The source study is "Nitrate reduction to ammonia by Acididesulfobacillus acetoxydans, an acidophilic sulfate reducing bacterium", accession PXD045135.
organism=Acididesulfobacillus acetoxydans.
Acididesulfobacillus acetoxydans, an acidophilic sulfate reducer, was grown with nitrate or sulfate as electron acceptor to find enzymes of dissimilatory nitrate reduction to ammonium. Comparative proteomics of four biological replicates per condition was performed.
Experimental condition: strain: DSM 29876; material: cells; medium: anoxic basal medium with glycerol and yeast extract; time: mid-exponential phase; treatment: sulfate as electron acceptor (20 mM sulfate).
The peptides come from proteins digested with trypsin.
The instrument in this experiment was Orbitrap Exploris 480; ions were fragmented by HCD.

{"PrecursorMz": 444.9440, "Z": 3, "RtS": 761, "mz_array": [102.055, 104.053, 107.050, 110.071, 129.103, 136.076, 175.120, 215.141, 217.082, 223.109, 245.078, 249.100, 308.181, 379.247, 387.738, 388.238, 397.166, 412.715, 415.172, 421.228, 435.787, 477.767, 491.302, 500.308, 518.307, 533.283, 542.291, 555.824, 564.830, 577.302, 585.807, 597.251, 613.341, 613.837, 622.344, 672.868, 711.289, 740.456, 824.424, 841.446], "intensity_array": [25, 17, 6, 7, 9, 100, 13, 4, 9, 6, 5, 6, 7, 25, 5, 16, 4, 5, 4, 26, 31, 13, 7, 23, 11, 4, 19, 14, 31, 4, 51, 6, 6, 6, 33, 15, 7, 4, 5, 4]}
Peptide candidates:
1. ALGHPILLGASRK (60%)
2. none of these (40%)
Observed mass: 1331.810 Da
Ion assignments:
- Imm-H, 110.071
- y1-18, 129.103
- y5, 518.307